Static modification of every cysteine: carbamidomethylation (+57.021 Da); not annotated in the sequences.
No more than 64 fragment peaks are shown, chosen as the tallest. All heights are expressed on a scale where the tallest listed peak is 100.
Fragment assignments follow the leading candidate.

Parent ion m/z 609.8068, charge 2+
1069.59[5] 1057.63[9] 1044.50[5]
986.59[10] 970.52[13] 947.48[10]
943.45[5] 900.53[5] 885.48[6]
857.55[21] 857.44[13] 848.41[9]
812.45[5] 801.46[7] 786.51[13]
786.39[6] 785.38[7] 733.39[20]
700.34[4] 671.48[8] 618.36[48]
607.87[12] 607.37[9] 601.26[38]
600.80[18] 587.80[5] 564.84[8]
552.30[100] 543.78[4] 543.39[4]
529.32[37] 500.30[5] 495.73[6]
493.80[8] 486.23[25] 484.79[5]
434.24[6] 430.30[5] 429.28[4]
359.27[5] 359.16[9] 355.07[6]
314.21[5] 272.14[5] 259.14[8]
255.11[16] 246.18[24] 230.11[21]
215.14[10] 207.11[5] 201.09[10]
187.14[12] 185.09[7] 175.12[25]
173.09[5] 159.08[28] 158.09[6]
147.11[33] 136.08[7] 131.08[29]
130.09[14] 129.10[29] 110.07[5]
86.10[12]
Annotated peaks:
ion	m/z
Imm-L/I	86.10
y1-NH3	158.09
internal-AT	173.09
y1	175.12
b2-NH3	255.11
y2-NH3	259.14
b2	272.14
y4	434.24
b4	486.23
y10-NH3²⁺	543.78
y10²⁺	552.30
p-H2O²⁺	600.80
b5	601.26
y6	618.36
y7	733.39
b7	785.38
y8	848.41
b9	943.45
y9	947.48
b10	1044.50
Likeliest peptide: DRVDDALSATR
Conf.: near certain
Other possibilities: none
Formula: C48H83N17O20
Explained intensity: 43%
Bond coverage: 8 of 10
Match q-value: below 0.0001
Observed mass: 1217.599 Da
Stretches of unproven order: A6-L7, S8-A9
Probable co-eluting peptide: SAAEADKLAIVK [z=2] - y1 147.11, b2 159.08, b3 230.11, y2 246.18, b4 359.16, y3 359.27, y4 430.30, y5 543.39, y6 671.48, y7 786.51, b9 857.44, y8 857.55, b10 970.52, y9 986.59, y10 1057.63, b11 1069.59

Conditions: The protease used was trypsin. Instrument used: Orbitrap Fusion Lumos. Fragmentation used: HCD.